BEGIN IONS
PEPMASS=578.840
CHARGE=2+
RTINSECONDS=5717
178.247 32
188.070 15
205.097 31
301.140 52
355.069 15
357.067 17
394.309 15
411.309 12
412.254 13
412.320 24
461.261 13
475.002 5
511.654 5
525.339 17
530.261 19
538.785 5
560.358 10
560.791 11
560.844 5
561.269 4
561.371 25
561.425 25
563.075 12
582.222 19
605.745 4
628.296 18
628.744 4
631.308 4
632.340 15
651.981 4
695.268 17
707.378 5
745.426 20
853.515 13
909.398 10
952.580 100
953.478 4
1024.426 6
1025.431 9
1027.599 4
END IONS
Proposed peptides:
- AVAAVLTQVVW (confidence 90%)
Modified residues: none | Elemental formula: C55H89N13O14 | Share of listed intensity explained: 33% | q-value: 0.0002 | Protein: Sigma non-opioid intracellular receptor 1 (SIGMAR1, Q99720) | Position in protein: 17-27 | Stretches of unproven order: A1-V5, T7-V9
Peak annotations: 205.097 -> y1; 632.340 -> y5; 745.426 -> y6; 412.254 -> b5; 525.339 -> b6; 853.515 -> b9; 952.580 -> b10

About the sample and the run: The specimen is from Homo sapiens. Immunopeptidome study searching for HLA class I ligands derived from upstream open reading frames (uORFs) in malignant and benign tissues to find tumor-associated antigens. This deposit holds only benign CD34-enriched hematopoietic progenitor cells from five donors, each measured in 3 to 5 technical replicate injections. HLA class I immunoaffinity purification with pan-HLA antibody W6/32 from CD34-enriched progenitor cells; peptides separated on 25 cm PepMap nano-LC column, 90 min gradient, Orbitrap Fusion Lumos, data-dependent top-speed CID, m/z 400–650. Sample details: material: CD34-enriched hematopoietic progenitor cells from mobilized blood; clinical group: benign (no hematological malignancy); extract: HLA class I peptides (W6/32 immunoaffinity); method: nano-LC-MS/MS, Orbitrap Fusion Lumos, CID, positive. Take into account that no protease digestion was applied to these peptides. MS/MS fragmentation: CID.